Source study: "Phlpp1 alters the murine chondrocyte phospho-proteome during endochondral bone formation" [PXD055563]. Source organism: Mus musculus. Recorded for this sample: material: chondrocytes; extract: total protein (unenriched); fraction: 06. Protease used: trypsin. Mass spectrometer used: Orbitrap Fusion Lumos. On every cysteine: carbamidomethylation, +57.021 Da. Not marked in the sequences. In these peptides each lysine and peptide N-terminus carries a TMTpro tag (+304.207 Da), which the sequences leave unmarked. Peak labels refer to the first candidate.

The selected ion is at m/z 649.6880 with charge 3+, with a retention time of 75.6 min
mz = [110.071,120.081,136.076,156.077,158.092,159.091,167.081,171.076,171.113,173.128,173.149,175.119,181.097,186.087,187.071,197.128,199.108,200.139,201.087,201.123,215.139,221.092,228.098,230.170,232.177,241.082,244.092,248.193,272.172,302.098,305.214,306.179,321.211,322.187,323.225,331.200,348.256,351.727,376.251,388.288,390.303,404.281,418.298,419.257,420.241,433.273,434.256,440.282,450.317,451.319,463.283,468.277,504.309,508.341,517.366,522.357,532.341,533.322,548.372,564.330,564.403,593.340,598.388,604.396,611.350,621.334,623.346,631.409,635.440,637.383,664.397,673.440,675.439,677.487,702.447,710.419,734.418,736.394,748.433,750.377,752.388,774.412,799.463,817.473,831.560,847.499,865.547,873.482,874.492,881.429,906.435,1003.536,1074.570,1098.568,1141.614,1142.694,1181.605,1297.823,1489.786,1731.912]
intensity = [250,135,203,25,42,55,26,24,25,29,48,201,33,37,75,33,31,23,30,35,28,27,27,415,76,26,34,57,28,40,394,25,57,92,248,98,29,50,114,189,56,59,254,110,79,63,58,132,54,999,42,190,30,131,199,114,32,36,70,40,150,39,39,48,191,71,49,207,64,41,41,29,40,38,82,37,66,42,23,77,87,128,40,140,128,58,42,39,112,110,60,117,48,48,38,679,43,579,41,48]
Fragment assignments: y1 +K (451.319), y2 +C (611.350), y2++ (306.179), y3 +Y (774.412), y4 +V (873.482), b1 +L (418.298), b2 +V (517.366), b3 +N (631.409), b4 +A (702.447), b5 +D (817.473), b6 +G (874.492), b7 +E (1003.536), b8 +A (1074.570), y2-H2O (593.340), b5-H2O (799.463), a1 (390.303), internal ADG (244.092), internal DGE (302.098), Y immonium (136.076), tag ion (305.214)
Candidate peptides: {"LVNADGEAVYCK": "confident, 99%"}
Chemical formula: C73[13C]14H141N17[15N]4O26S | Calculated monoisotopic mass: 1946.0428 Da | Precursor error: -0.3 ppm | Backbone bonds with an ion: 11 of 11 | Protein: Catalase (Cat, P24270)